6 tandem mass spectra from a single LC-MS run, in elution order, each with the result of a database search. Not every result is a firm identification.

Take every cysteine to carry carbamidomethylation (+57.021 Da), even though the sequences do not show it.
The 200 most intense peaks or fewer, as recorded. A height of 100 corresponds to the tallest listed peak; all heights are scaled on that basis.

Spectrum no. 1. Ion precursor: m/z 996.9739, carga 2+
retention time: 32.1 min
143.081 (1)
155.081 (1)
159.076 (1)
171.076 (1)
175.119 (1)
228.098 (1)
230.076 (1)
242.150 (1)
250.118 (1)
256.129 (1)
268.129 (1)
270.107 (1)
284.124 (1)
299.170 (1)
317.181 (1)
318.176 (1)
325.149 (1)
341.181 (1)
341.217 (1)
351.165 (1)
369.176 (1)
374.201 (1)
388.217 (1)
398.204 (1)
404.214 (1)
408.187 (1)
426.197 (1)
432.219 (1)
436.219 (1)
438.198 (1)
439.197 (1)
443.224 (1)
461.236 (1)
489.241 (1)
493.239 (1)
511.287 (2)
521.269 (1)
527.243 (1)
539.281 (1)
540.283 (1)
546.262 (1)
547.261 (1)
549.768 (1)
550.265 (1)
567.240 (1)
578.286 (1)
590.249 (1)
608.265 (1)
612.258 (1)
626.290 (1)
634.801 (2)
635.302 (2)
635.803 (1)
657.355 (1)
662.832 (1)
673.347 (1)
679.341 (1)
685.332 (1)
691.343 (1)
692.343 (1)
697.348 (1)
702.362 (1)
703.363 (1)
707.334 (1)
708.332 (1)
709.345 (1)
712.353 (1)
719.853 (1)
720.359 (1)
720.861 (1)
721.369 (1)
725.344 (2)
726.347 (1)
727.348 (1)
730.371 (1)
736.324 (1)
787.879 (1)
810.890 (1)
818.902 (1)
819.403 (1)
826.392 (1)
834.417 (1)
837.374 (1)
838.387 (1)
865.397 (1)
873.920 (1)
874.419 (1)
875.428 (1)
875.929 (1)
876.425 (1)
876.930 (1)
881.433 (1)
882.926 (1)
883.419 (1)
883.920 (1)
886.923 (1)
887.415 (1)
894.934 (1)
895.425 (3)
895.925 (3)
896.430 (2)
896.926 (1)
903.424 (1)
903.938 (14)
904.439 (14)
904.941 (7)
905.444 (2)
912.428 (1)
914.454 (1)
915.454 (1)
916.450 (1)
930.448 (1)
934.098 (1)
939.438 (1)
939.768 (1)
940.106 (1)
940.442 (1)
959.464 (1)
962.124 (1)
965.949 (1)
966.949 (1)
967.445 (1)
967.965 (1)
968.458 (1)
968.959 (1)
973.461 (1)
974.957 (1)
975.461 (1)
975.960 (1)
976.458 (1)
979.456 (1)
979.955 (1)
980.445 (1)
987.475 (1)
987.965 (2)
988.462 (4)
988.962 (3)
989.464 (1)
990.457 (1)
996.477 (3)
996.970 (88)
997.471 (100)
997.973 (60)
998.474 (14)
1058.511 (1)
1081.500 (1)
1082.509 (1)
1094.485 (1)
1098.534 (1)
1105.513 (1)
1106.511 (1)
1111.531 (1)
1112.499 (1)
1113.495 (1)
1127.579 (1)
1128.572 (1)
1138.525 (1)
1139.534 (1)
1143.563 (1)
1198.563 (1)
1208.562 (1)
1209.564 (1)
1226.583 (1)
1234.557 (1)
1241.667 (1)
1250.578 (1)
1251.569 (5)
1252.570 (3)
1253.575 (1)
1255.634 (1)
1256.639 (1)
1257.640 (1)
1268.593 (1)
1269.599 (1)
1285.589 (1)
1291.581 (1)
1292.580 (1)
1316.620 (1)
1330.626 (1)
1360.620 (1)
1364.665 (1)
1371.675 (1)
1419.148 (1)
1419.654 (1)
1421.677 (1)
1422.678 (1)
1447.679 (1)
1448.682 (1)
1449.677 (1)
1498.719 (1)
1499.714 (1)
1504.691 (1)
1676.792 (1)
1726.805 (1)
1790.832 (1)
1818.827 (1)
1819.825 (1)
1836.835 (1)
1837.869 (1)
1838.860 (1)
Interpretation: GEP[Oxidation]GPTGLP[Oxidation]GPP[Oxidation]GERGGP[Oxidation]GSR (favoured, 70%)
What each peak is: 143.081 (internal-P[Oxidation]G-CO), 155.081 (internal-GP), 159.076 (a2), 171.076 (internal-P[Oxidation]G), 175.119 (y1), 228.098 (internal-GGP[Oxidation]), 256.129 (internal-GPT), 268.129 (internal-P[Oxidation]GP), 325.149 (internal-GPP[Oxidation]G), 341.181 (internal-GLP[Oxidation]G), 369.176 (internal-P[Oxidation]GPT), 426.197 (internal-P[Oxidation]GPTG), 432.219 (y4), 438.198 (internal-P[Oxidation]GPP[Oxidation]G), 489.241 (y5), 539.281 (internal-P[Oxidation]GPTGL), 540.283 (internal-P[Oxidation]GPTGL isotope), 546.262 (y6), 547.261 (y6 isotope), 549.768 (y11++), 567.240 (internal-P[Oxidation]GPP[Oxidation]GE), 612.258 (b7), 626.290 (y13-NH3++), 634.801 (y13++), 635.302 (y13++ isotope), 635.803 (y13++ 2nd isotope), 685.332 (y7-NH3), 691.343 (y14++), 697.348 (a8), 702.362 (y7), 703.363 (y7 isotope), 707.334 (b8-H2O), 708.332 (b8-H2O isotope), 719.853 (y15++), 720.359 (y15++ isotope), 725.344 (b8), 726.347 (b8 isotope), 727.348 (b8 2nd isotope), 818.902 (y17++), 819.403 (y17++ isotope), 894.934 (y19-H2O++), 903.938 (y19++), 904.439 (y19++ isotope), 904.941 (y19++ 2nd isotope), 905.444 (y19++ 3rd isotope), 968.458 (y20++), 968.959 (y20++ isotope), 987.965 (precursor-H2O++), 988.462 (precursor-NH3++), 988.962 (precursor-NH3++ isotope), 989.464 (precursor-NH3++ 2nd isotope), 996.970 (precursor++), 997.471 (precursor++ isotope), 997.973 (precursor++ 2nd isotope), 998.474 (precursor++ 3rd isotope), 1081.500 (y11-NH3), 1082.509 (y11-NH3 isotope), 1098.534 (y11), 1105.513 (b12), 1106.511 (b12 isotope), 1138.525 (y12-NH3), 1139.534 (y12-NH3 isotope), 1250.578 (y13-H2O), 1251.569 (y13-NH3), 1252.570 (y13-NH3 isotope), 1253.575 (y13-NH3 2nd isotope), 1268.593 (y13), 1269.599 (y13 isotope), 1291.581 (b14), 1292.580 (b14 isotope), 1421.677 (y15-NH3), 1422.678 (y15-NH3 isotope), 1447.679 (b15), 1448.682 (b15 isotope), 1449.677 (b15 2nd isotope), 1504.691 (b16), 1676.792 (y18-NH3), 1790.832 (a20), 1818.827 (b20), 1819.825 (b20 isotope)

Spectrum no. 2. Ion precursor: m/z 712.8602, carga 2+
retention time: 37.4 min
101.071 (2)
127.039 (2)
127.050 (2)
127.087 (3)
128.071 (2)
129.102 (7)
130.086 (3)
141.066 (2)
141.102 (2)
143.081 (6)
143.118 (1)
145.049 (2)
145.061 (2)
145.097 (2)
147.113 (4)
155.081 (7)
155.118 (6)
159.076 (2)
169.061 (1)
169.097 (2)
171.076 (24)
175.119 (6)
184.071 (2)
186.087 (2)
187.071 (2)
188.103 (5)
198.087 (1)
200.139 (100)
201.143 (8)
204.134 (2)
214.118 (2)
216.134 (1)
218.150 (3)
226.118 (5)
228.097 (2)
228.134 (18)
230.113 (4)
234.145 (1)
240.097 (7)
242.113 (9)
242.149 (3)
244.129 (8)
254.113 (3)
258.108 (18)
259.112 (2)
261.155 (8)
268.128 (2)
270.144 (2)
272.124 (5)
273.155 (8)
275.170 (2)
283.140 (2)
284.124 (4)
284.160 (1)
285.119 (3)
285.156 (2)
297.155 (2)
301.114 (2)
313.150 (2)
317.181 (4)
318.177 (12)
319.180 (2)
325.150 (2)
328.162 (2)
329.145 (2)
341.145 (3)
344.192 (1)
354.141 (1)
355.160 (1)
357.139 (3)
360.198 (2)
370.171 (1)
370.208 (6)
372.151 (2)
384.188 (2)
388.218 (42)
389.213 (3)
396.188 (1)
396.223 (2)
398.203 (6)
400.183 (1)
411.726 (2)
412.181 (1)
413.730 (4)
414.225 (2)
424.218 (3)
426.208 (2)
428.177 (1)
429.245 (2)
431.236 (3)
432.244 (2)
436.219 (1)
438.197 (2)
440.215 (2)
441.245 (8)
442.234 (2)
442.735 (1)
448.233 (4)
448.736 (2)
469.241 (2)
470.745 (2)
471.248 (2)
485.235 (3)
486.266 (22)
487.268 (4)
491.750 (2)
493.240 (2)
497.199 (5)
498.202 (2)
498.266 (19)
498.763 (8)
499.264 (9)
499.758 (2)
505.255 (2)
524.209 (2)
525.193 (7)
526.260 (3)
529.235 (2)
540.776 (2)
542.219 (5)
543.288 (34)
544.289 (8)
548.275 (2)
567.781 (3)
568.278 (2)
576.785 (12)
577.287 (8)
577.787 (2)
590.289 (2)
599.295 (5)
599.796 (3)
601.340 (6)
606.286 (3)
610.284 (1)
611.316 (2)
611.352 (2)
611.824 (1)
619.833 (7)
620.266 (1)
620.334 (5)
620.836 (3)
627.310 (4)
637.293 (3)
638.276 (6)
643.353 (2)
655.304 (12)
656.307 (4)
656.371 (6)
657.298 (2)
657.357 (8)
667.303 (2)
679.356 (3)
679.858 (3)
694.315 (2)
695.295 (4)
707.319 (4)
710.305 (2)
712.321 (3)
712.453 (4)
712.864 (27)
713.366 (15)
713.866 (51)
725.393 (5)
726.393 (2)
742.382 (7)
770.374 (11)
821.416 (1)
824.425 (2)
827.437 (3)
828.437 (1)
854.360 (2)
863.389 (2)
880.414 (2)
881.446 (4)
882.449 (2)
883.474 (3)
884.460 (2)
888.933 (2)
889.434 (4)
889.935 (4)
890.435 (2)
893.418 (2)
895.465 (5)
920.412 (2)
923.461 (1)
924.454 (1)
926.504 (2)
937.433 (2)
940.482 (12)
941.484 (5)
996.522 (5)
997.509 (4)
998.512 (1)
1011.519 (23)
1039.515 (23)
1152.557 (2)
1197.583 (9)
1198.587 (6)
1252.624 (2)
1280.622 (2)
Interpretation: GVDGVP[Oxidation]GSP[Oxidation]GPP[Oxidation]GRK (outside chance, 30%)
What each peak is: 129.102 (a2), 130.086 (y1-NH3), 147.113 (y1), 244.129 (a3), 254.113 (b3-H2O), 272.124 (b3), 329.145 (b4), 414.225 (y8++), 667.303 (b8-H2O), 712.864 (precursor++), 713.366 (precursor++ isotope), 827.437 (y8), 828.437 (y8 isotope), 884.460 (y9), 997.509 (y10), 998.512 (y10 isotope)

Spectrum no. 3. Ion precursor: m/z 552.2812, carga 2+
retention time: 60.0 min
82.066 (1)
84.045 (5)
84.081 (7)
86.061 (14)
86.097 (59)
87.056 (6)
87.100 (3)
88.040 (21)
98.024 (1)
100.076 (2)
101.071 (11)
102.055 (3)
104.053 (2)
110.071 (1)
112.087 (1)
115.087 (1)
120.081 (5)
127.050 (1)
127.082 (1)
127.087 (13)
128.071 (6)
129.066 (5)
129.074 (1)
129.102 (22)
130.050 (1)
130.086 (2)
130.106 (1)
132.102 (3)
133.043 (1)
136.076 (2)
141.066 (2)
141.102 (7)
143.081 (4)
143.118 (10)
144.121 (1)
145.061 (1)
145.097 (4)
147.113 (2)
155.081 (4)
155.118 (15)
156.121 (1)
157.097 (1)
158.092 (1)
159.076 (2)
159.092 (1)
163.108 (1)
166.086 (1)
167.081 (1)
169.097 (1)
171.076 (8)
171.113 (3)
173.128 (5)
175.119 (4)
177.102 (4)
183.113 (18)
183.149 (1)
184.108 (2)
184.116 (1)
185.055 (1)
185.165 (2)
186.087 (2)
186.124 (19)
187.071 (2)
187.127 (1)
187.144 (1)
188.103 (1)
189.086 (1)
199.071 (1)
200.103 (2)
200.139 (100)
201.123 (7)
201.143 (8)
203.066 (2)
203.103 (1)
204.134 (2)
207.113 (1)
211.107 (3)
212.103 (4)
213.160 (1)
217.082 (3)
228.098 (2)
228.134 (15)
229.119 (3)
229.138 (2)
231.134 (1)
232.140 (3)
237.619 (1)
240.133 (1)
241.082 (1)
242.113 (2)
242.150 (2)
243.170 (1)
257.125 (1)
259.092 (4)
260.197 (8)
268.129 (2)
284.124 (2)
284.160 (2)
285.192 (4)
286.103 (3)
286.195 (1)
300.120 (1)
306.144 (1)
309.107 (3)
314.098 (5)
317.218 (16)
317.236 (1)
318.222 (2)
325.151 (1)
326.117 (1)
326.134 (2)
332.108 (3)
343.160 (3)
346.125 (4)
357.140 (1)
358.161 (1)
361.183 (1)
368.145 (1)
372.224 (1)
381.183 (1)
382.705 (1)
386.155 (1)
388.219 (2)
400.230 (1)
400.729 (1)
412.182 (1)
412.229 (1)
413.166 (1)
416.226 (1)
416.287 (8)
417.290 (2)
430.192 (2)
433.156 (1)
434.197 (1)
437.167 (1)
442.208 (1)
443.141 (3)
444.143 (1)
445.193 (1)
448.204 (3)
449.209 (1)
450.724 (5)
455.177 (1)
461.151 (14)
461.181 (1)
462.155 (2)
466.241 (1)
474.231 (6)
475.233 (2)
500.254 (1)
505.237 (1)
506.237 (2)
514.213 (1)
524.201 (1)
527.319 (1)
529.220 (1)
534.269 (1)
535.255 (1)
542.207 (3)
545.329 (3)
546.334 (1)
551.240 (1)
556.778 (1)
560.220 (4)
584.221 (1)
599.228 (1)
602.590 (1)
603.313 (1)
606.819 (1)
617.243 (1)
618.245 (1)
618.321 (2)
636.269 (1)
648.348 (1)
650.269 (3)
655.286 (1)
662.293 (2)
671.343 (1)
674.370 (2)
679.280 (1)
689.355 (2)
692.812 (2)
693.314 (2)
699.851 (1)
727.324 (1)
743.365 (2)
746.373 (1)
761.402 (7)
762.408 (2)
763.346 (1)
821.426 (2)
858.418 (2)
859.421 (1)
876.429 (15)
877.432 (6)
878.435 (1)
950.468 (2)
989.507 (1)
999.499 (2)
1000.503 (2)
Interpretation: NIDSEEVGKI (secure, 99%)
Theoretical neutral mass: 1102.5506 Da
Precursor mass error: -2.5 ppm
Specificity: one end was not made by the enzyme
Order not shown by the fragments: none
What each peak is: 84.045 (immonium E-H2O), 84.081 (immonium K-NH3), 86.097 (immonium L/I), 87.056 (a1), 87.100 (immonium L/I isotope), 88.040 (immonium D), 102.055 (immonium E), 129.102 (internal-VG-CO), 130.106 (internal-VG-CO isotope), 132.102 (y1), 157.097 (internal-VG), 185.055 (internal-DS-H2O), 186.124 (internal-GK), 187.127 (internal-GK isotope), 189.086 (internal-SE-CO), 199.071 (internal-SE-H2O), 200.139 (a2), 201.123 (internal-ID-CO), 201.143 (a2 isotope), 203.066 (internal-DS), 211.107 (b2-NH3), 217.082 (internal-SE), 228.134 (b2), 229.119 (internal-ID), 229.138 (b2 isotope), 241.082 (internal-EE-H2O), 243.170 (y2-NH3), 259.092 (internal-EE), 260.197 (y2), 285.192 (internal-VGK), 286.195 (internal-VGK isotope), 314.098 (internal-DSE-H2O), 317.218 (y3), 318.222 (y3 isotope), 325.151 (b3-H2O), 326.134 (b3-NH3), 332.108 (internal-DSE), 343.160 (b3), 346.125 (internal-SEE), 358.161 (internal-EEV), 412.182 (b4-H2O), 413.166 (b4-NH3), 416.287 (y4), 417.290 (y4 isotope), 430.192 (b4), 445.193 (internal-IDSE), 461.151 (internal-DSEE), 462.155 (internal-DSEE isotope), 527.319 (y5-H2O), 542.207 (b5-NH3), 545.329 (y5), 546.334 (y5 isotope), 674.370 (y6), 761.402 (y7), 762.408 (y7 isotope), 858.418 (y8-H2O), 859.421 (y8-H2O isotope), 876.429 (y8), 877.432 (y8 isotope), 878.435 (y8 2nd isotope), 989.507 (y9)

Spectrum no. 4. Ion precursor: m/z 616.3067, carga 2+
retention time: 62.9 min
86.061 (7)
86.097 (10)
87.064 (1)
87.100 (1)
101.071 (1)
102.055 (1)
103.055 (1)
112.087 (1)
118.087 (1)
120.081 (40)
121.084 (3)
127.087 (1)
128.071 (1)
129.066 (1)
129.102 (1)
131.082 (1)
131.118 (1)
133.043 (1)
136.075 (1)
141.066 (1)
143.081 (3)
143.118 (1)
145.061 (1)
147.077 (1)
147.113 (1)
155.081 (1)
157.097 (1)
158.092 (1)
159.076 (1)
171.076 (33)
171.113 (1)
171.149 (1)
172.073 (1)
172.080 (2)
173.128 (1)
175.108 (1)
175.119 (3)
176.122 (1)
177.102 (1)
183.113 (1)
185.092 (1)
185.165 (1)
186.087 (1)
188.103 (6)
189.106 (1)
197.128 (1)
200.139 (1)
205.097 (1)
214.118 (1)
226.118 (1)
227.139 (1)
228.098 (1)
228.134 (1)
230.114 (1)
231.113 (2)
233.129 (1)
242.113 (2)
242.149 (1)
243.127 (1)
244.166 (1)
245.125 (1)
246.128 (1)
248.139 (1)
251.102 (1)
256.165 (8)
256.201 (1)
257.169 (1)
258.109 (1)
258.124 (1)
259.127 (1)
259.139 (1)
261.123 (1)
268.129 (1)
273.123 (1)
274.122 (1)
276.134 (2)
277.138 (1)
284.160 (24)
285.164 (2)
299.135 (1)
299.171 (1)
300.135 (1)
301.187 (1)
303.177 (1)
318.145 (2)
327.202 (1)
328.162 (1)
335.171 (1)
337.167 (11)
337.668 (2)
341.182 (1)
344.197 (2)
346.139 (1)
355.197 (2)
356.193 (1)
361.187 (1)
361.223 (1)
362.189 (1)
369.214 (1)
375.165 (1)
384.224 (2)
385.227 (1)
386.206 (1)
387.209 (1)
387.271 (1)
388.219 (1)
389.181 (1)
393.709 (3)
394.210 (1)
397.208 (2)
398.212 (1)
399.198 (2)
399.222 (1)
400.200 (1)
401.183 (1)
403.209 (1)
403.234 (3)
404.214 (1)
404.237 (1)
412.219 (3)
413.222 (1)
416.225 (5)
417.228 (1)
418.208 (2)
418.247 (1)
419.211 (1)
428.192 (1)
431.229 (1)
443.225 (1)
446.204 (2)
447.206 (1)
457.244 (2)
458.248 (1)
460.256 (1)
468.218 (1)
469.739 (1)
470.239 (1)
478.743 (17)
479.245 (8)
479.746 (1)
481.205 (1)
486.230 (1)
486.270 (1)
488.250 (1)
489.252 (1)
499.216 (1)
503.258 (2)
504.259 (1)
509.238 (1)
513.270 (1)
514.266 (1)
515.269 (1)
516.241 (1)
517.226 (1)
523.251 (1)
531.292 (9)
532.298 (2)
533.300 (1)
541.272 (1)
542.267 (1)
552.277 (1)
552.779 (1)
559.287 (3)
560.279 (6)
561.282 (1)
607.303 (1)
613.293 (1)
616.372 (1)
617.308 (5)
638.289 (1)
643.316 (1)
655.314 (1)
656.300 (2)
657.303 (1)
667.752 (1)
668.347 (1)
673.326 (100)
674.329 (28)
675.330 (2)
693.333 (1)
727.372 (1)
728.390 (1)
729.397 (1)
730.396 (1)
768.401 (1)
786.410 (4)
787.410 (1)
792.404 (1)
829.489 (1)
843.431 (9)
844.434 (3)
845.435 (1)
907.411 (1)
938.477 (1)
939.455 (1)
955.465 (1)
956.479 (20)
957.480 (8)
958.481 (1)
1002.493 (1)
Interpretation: AGFP[Oxidation]GLP[Oxidation]GSP[Oxidation]GAR (favoured, 75%)
What each peak is: 86.097 (immonium L/I), 87.100 (immonium L/I isotope), 101.071 (a2), 112.087 (immonium R-NH3), 120.081 (immonium F), 121.084 (immonium F isotope), 129.066 (b2), 143.081 (internal-P[Oxidation]G-CO), 143.118 (internal-GL-CO), 145.061 (internal-GS), 158.092 (y1-NH3), 171.076 (internal-P[Oxidation]G), 171.113 (internal-GL), 175.119 (y1), 176.122 (y1 isotope), 177.102 (internal-GF-CO), 205.097 (internal-GF), 227.139 (internal-LP[Oxidation]), 233.129 (internal-FP[Oxidation]-CO), 242.113 (internal-P[Oxidation]GA), 248.139 (a3), 258.109 (internal-P[Oxidation]GS), 258.124 (b3-H2O), 259.127 (b3-H2O isotope), 261.123 (internal-FP[Oxidation]), 276.134 (b3), 277.138 (b3 isotope), 284.160 (internal-P[Oxidation]GL), 285.164 (y3-H2O), 303.177 (y3), 318.145 (internal-GFP[Oxidation]), 328.162 (y7-H2O++), 337.167 (y7++), 337.668 (y7++ isotope), 341.182 (internal-GLP[Oxidation]G), 361.187 (a4), 362.189 (a4 isotope), 375.165 (internal-GFP[Oxidation]G), 389.181 (b4), 393.709 (y8++), 394.210 (y8++ isotope), 397.208 (internal-P[Oxidation]GLP[Oxidation]), 398.212 (y4-H2O), 399.198 (y4-NH3), 400.200 (y4-NH3 isotope), 416.225 (y4), 417.228 (y4 isotope), 418.208 (a5), 419.211 (a5 isotope), 428.192 (b5-H2O), 431.229 (internal-FP[Oxidation]GL), 446.204 (b5), 447.206 (b5 isotope), 469.739 (y10-H2O++), 470.239 (y10-H2O++ isotope), 478.743 (y10++), 479.245 (y10++ isotope), 479.746 (y10++ 2nd isotope), 486.230 (y5-NH3), 499.216 (internal-P[Oxidation]GSP[Oxidation]GA), 503.258 (y5), 504.259 (y5 isotope), 531.292 (a6), 532.298 (a6 isotope), 533.300 (a6 2nd isotope), 541.272 (b6-H2O), 542.267 (y6-H2O), 552.277 (y11++), 552.779 (y11++ isotope), 559.287 (b6), 560.279 (y6), 561.282 (y6 isotope), 607.303 (precursor-H2O++), 655.314 (y7-H2O), 656.300 (y7-NH3), 657.303 (y7-NH3 isotope), 673.326 (y7), 674.329 (y7 isotope), 675.330 (y7 2nd isotope), 768.401 (y8-H2O), 786.410 (y8), 787.410 (y8 isotope), 843.431 (y9), 844.434 (y9 isotope), 845.435 (y9 2nd isotope), 938.477 (y10-H2O), 939.455 (y10-NH3), 956.479 (y10), 957.480 (y10 isotope), 958.481 (y10 2nd isotope)

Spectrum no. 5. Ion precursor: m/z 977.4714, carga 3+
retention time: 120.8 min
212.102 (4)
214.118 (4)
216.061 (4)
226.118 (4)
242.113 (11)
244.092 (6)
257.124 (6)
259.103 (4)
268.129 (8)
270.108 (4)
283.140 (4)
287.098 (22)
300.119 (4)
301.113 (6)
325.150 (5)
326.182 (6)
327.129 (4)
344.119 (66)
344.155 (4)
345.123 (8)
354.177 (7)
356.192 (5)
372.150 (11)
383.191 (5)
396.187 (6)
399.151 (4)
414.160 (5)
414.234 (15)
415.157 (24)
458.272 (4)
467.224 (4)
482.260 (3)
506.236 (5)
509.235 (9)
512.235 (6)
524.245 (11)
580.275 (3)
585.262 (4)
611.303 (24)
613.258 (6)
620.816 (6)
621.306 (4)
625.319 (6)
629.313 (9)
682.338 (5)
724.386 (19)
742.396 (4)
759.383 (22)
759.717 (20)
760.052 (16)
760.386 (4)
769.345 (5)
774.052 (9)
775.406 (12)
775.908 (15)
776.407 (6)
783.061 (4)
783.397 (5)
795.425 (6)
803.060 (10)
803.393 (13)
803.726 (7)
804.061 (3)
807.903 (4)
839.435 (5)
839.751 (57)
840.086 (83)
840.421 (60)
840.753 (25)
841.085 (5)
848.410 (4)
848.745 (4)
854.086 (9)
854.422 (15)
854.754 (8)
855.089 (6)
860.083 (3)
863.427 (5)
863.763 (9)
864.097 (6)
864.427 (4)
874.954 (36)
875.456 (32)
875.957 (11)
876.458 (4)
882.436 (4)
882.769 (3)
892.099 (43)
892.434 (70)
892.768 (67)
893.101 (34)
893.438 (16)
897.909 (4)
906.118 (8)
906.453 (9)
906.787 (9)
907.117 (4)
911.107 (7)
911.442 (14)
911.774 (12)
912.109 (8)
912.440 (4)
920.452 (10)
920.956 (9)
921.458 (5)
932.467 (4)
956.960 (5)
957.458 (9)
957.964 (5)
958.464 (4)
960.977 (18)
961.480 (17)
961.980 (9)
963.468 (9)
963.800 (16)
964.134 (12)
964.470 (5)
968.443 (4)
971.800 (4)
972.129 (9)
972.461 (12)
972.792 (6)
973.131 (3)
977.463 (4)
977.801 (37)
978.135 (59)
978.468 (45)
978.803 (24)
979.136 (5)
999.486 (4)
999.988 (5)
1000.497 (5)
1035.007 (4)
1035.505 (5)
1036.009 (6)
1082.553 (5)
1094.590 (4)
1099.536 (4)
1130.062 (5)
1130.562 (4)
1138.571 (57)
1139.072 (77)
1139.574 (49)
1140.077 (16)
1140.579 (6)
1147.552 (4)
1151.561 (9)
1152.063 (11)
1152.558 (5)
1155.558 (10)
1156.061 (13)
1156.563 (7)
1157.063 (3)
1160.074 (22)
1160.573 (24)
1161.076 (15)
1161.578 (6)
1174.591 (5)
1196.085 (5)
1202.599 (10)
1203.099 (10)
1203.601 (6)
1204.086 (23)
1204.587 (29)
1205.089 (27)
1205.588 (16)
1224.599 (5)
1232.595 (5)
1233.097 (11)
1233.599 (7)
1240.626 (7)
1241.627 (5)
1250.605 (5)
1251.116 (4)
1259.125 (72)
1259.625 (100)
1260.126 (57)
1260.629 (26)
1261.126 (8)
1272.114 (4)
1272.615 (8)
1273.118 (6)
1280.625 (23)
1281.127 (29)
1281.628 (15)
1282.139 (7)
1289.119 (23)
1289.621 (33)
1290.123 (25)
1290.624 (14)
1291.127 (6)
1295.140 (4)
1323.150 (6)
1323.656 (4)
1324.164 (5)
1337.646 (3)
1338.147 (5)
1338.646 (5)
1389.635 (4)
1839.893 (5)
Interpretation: GAAGPP[Oxidation]GPP[Oxidation]GAAGTP[Oxidation]GLQGMP[Oxidation]GERGGLGSP[Oxidation]GPK (outside chance, 30%) / GAAGPP[Oxidation]GPP[Oxidation]GAAGTPGLQGM[Oxidation]P[Oxidation]GERGGLGSP[Oxidation]GPK (outside chance, 5%)
What each peak is (best match): 257.124 (b4), 326.182 (a5), 354.177 (b5), 414.234 (y4), 467.224 (b6), 506.236 (b7-H2O), 524.245 (b7), 620.816 (y13++), 911.107 (y30+++), 911.442 (y19-H2O++), 920.452 (y19++), 920.956 (y19++ isotope), 921.458 (y19++ 2nd isotope), 958.464 (y32+++), 971.800 (precursor-NH3+++), 972.129 (precursor-NH3+++ isotope), 972.461 (precursor-NH3+++ 2nd isotope), 972.792 (precursor-NH3+++ 3rd isotope), 999.486 (y21++), 999.988 (y21++ isotope), 1000.497 (y21++ 2nd isotope), 1035.007 (y22++), 1035.505 (y22++ isotope), 1036.009 (y22++ 2nd isotope), 1155.558 (y25++), 1156.061 (y25++ isotope), 1156.563 (y25++ 2nd isotope), 1157.063 (y25++ 3rd isotope), 1204.086 (y26++), 1204.587 (y26++ isotope), 1205.089 (y26++ 2nd isotope), 1205.588 (y26++ 3rd isotope), 1232.595 (y27++), 1233.097 (y27++ isotope), 1233.599 (y27++ 2nd isotope), 1240.626 (y13), 1241.627 (y13 isotope), 1289.119 (y28++), 1289.621 (y28++ isotope), 1290.123 (y28++ 2nd isotope), 1290.624 (y28++ 3rd isotope), 1337.646 (y29++), 1338.147 (y29++ isotope), 1338.646 (y29++ 2nd isotope), 1839.893 (y19)

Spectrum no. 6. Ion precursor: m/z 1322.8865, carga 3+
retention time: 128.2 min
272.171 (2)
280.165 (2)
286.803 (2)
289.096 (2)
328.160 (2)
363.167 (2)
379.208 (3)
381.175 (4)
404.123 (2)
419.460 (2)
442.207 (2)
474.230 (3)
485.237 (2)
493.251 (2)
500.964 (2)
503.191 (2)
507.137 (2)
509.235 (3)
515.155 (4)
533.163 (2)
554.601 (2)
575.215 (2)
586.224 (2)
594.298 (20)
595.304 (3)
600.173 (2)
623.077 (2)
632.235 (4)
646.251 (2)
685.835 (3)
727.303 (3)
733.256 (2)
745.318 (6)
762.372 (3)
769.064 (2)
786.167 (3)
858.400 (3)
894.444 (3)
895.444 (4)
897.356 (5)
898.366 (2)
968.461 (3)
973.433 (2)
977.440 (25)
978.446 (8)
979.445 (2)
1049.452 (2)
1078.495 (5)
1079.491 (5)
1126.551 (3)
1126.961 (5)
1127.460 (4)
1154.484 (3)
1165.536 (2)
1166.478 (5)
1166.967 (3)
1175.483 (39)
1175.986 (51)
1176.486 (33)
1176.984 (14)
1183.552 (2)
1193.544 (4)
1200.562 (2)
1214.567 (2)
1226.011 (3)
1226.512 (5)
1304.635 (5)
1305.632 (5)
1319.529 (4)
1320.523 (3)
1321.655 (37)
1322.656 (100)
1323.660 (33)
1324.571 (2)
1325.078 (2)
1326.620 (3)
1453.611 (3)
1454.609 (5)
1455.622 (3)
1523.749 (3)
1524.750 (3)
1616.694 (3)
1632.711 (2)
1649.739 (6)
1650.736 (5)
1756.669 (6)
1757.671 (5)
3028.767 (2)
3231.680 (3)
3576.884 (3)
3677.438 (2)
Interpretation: IECQDVLDCADPVTPPGECCPVCSQTPGGGN[Deamidated]TNFGR isolated at M+1 (probable, 90%)
Theoretical neutral mass: 3964.6431 Da
Order not shown by the fragments: I1-D5, C9-D11, P12-V13, P16-C20, P21-V22, C23-Q25, P27-N31, F34-R36
What each peak is: 289.096 (internal-CQ), 363.167 (internal-TNF), 379.208 (y3), 381.175 (internal-PPGE), 404.123 (internal-CQD), 493.251 (y4), 503.191 (internal-CQDV), 533.163 (internal-ECQD), 594.298 (y5), 595.304 (y5 isotope), 646.251 (b5), 727.303 (y14++), 745.318 (b6), 858.400 (b7), 973.433 (b8), 977.440 (y10), 978.446 (y10 isotope), 979.445 (y10 2nd isotope), 1078.495 (y11), 1079.491 (y11 isotope), 1126.961 (y21++), 1127.460 (y21++ isotope), 1166.478 (y22-H2O++), 1175.483 (y22++), 1175.986 (y22++ isotope), 1176.486 (y22++ 2nd isotope), 1176.984 (y22++ 3rd isotope), 1226.011 (y23++), 1226.512 (y23++ isotope), 1319.529 (b11), 1320.523 (b11 isotope), 1453.611 (y14), 1454.609 (y14 isotope), 1455.622 (y14 2nd isotope), 1616.694 (b14), 1632.711 (y16-NH3), 1649.739 (y16), 1650.736 (y16 isotope)

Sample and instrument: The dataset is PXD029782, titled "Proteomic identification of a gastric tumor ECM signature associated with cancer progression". Organism(s): Homo sapiens. The study characterizes the extracellular matrix proteome of human gastric mucosa to find ECM remodeling linked to gastric cancer. Tissue from nine gastric adenocarcinoma patients (tumor, normal mucosa about 1 cm away and normal mucosa about 5 cm away) was decellularized and analysed by label-free quantitative proteomics. Tissue fragments decellularized (hypotonic buffer, 0.1% SDS, DNase); ECM homogenized in urea, reduced with DTT, alkylated with iodoacetamide, digested with PNGaseF and trypsin/Lys-C; label-free nanoLC-MS/MS on Ultimate 3000 with Q Exactive. Recorded for this sample: material: normal distant gastric mucosa ECM (decellularized); clinical group: gastric adenocarcinoma patient. Enzymatic digestion was performed using trypsin. The measurements used Q Exactive as the mass spectrometer and HCD for fragmentation.